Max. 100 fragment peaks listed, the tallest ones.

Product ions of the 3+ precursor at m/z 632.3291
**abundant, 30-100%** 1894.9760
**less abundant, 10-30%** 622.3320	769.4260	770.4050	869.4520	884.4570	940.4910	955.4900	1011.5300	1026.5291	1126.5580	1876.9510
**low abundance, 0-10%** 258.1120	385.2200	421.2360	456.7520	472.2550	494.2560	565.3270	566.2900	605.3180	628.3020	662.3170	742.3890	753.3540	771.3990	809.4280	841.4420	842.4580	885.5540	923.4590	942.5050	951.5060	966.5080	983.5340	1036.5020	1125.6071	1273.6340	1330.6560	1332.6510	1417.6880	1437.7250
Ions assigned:
565.3270: y5
769.4260: y7
385.2200: y7++
884.4570: y8
955.4900: y9
1026.5291: y10
1125.6071: y11
869.4520: b7
940.4910: b8
1011.5300: b9
1126.5580: b10
1273.6340: b11
1330.6560: b12
1417.6880: b13
753.3540: b6-NH3
923.4590: b8-NH3
628.3020: b11-H2O++
983.5340: a9
1894.9760: p
258.1120: AAD internal
Plausible peptides:
1. KLDHEFVAADFGSAIFK | 99%
Mods: none
Precursor error: +1.6 ppm
Bond coverage: 8 of 16
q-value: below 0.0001
Residues the ladder does not order: K1-F6, A14-K17

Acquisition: The sample was taken from Phytophthora nicotianae. Recorded for this sample: material: zoospore flagella membrane fraction; time: zoospore stage; medium: V8 liquid medium, then 2% water agar for 7 days, zoospores released in water; extract: membrane-enriched (Mem-PER), SDS-PAGE gel band in-gel tryptic digest. Digestion: trypsin. Run on timsTOF Pro.